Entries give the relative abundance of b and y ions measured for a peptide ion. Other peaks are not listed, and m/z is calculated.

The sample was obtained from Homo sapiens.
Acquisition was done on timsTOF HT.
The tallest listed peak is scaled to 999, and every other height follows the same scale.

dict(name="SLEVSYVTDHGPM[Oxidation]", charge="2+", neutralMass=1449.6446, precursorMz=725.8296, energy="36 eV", mz_values=[320.127,330.166,429.234,457.186,572.213,673.261,679.330,772.329,935.393,1022.425,1121.493,1131.532], intensity_values=[672,873,504,453,369,949,630,722,453,999,646,302], ann=["y3","b3","b4","y4","y5","y6","b6","y7","y8","y9","y10","b10"])

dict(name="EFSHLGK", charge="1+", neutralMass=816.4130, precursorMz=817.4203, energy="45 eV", mz_values=[454.277,501.209,541.309,614.293,671.315,688.378], intensity_values=[999,554,485,346,465,682], ann=["y4","b4","y5","b5","b6","y6"])

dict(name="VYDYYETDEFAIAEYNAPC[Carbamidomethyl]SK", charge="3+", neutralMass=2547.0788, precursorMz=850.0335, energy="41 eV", mz_values=[394.175,420.189,491.228,562.265,839.372,968.414,1039.451,1178.452,1223.573,1396.558], intensity_values=[267,999,630,392,221,340,477,187,278,199], ann=["y3","y7(2+)","y4","y5","y7","y8","y9","b9","y11","b11"])

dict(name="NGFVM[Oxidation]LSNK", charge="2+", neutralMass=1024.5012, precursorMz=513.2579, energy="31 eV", mz_values=[319.140,348.188,461.272,608.307,707.376,854.444,911.466], intensity_values=[451,345,999,716,752,813,362], ann=["b3","y3","y4","y5","y6","y7","y8"])

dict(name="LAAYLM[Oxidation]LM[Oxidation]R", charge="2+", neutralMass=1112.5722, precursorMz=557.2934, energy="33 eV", mz_values=[419.229,435.238,582.274,695.358,858.421,929.458,1000.495], intensity_values=[500,629,999,889,519,849,310], ann=["b4","y3","y4","y5","y6","y7","y8"])

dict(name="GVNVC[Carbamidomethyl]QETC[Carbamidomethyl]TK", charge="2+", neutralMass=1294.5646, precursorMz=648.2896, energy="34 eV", mz_values=[271.140,370.208,408.191,509.239,530.239,638.281,766.340,787.340,926.371,1025.439,1139.482], intensity_values=[687,513,321,467,779,541,586,586,385,926,999], ann=["b3","b4","y3","y4","b5","y5","y6","b7","y7","y8","y9"])

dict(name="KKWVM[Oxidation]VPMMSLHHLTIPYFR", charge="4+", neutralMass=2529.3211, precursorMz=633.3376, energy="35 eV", mz_values=[485.251,542.345,582.303,592.322,689.380,692.380,788.449,796.435,823.421,871.947,909.519,918.478,1046.578,1183.637], intensity_values=[424,367,702,430,310,455,417,329,424,999,209,335,247,272], ann=["y3","b4","y4","y9(2+)","b5","y11(2+)","b6","y6","y13(2+)","y14(2+)","y7","b15(2+)","y8","y9"])

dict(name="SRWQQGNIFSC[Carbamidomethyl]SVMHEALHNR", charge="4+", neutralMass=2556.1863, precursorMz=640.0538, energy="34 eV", mz_values=[244.140,270.156,279.643,289.162,343.672,370.196,372.183,426.221,429.204,430.220,438.725,485.746,504.246,539.305,553.780,558.278,559.281,597.296,602.797,610.342,677.311,686.337,720.827,726.328,739.385,743.358,794.361,841.382,850.903,857.401,876.443,907.925,936.436,970.485,974.433,1007.484,1009.952,1106.552,1117.554,1193.584,1204.586,1353.615,1440.647,1587.715], intensity_values=[151,40,76,83,90,41,99,36,33,90,172,129,198,23,85,114,126,37,56,388,278,294,999,52,551,68,532,66,274,914,545,62,86,363,18,380,40,167,27,88,28,32,47,37], ann=["b2","y4(2+)","b4(2+)","y2","b5(2+)","y6(2+)","b6(2+)","y3","b7(2+)","b3","y7(2+)","b8(2+)","y8(2+)","y4","y9(2+)","b4","b9(2+)","y10(2+)","b10(2+)","y5","y11(2+)","b5","y12(2+)","b12(2+)","y6","b6","y13(2+)","b14(2+)","y14(2+)","b7","y7","y15(2+)","y16(2+)","b8","b16(2+)","y8","b17(2+)","y9","b9","y10","b10","y11","y12","y13"])

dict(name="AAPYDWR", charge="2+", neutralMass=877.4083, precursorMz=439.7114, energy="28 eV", mz_values=[361.198,476.225,639.289,736.341,807.378], intensity_values=[999,405,565,898,203], ann=["y2","y3","y4","y5","y6"])

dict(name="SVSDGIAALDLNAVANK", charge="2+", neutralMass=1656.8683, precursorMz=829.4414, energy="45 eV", mz_values=[261.156,274.140,332.193,389.167,431.261,446.188,502.298,559.272,616.341,630.309,701.346,729.425,814.430,844.452,929.457,957.536,1028.573,1042.542,1099.611,1156.584,1212.695,1227.622,1269.716,1326.690,1384.743,1471.775], intensity_values=[130,105,317,163,347,511,447,231,279,120,82,303,73,750,129,377,813,105,999,62,109,82,99,64,122,56], ann=["y2","b3","y3","b4","y4","b5","y5","b6","y6","b7","b8","y7","b9","y8","b10","y9","y10","b11","y11","b12","y12","b13","y13","b14","y14","y15"])

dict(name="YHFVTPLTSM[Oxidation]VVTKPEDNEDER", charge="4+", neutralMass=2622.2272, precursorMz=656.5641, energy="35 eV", mz_values=[301.130,304.162,448.198,502.202,547.266,566.249,648.314,662.274,666.307,745.367,789.359,832.875,883.399,906.344,959.499,1003.396,1046.531,1131.491,1232.539], intensity_values=[470,999,410,582,318,245,834,443,754,232,476,384,304,258,390,417,635,232,298], ann=["b2","y2","b3","y8(2+)","b4","y9(2+)","b5","y5","y11(2+)","b6","y13(2+)","y14(2+)","y15(2+)","y7","b8","y8","b9","y9","y10"])